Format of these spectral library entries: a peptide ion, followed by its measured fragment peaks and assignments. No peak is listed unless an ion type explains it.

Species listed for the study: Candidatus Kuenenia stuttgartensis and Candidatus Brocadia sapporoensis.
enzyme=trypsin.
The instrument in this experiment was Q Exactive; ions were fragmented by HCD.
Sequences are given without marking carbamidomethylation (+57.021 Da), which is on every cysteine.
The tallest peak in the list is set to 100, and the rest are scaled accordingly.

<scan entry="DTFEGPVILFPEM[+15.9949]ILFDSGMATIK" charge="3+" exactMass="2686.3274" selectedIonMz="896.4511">
<mzs>189.088 199.072 217.082 254.150 260.198 310.214 334.141 346.141 361.246 367.236 374.137 432.283 487.223 493.196 532.207 600.310 707.376 728.331 746.340 822.409 841.416 859.421 954.499 969.472 972.508 1082.560 1101.565 1119.576 1195.642 1278.687 1504.770 1568.768</mzs>
<intensities>17.9 27.5 37.5 35.9 38.6 55.0 36.4 83.1 44.9 27.3 94.4 38.0 34.8 24.4 19.5 22.8 45.1 20.5 33.1 48.9 28.3 50.8 24.3 100.0 33.5 58.7 20.1 37.4 25.8 19.6 41.2 26.4</intensities>
<annotation>"a2" "b2-H2O" "b2" "GPV internal" "y2" "PVI internal" "FEG internal" "b3-H2O" "y3" "GPVI internal" "PEM[+15.9949] internal" "y4" "PEM[+15.9949]I internal" "b4" "b5-H2O" "PEM[+15.9949]IL internal" "y7" "b7-H2O" "b7" "y8" "b8-H2O" "b8" "b9-H2O" "y9" "b9" "y10" "b10-H2O" "b10" "y11" "y12-CH4SO" "y14-CH4SO" "y14"</annotation>
</scan>
Chance of being right: 90%
Could also be: DTFEGPVILFPEMILFDSGM[+15.9949]ATIK (10%)

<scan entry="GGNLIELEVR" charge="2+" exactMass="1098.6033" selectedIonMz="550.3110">
<mzs>84.045 86.097 87.056 102.056 112.087 115.051 158.093 175.120 229.094 257.161 274.188 314.183 342.179 516.316 627.352 645.360 758.443 871.534</mzs>
<intensities>13.7 100.0 54.8 12.1 6.8 12.1 10.0 44.3 61.2 7.1 31.2 21.7 13.5 17.3 6.3 48.4 46.7 6.8</intensities>
<annotation>"immonium E-H2O" "immonium L/I" "a2" "immonium E" "immonium R-NH3" "b2" "y1-NH3" "y1" "b3" "y2-NH3" "y2" "a4" "b4" "y4" "y5-H2O" "y5" "y6" "y7"</annotation>
</scan>
Chance of being right: 99%